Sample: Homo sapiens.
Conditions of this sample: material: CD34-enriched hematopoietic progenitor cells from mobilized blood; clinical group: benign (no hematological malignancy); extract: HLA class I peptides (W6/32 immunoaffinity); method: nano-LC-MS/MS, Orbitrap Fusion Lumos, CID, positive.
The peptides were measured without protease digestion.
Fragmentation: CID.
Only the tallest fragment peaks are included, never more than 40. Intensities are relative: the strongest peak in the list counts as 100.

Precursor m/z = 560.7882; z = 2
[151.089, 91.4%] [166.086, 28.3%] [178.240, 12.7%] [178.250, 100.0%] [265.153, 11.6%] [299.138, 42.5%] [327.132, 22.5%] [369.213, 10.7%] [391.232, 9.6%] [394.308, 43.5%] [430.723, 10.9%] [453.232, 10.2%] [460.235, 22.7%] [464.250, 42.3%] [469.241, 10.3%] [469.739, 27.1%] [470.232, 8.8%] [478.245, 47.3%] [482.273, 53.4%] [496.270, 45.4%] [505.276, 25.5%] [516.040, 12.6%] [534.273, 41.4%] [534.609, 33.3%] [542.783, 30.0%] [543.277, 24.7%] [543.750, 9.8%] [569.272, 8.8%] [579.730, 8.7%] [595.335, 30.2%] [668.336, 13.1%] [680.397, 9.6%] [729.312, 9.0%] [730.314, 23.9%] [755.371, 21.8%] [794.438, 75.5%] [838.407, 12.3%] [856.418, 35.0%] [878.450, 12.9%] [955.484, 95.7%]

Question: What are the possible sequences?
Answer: YYNKVSTVF, very high, 99%

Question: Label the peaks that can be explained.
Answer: 166.086: y1; 265.153: y2; 453.232: y4; 680.397: y6; 794.438: y7; 327.132: b2; 569.272: b4; 668.336: b5; 755.371: b6; 856.418: b7; 955.484: b8; 478.245: b8²⁺; 838.407: b7-H2O; 469.241: b8-H2O²⁺; 299.138: a2; 505.276: int(YNKV)

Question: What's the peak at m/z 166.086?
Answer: At m/z 166.086: y1, corresponding to the last residue (F), charge 1+.

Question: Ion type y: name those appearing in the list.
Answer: y1, y2, y4, y6 and y7.

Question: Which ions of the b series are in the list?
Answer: b2, b4, b5, b6, b7 and b8.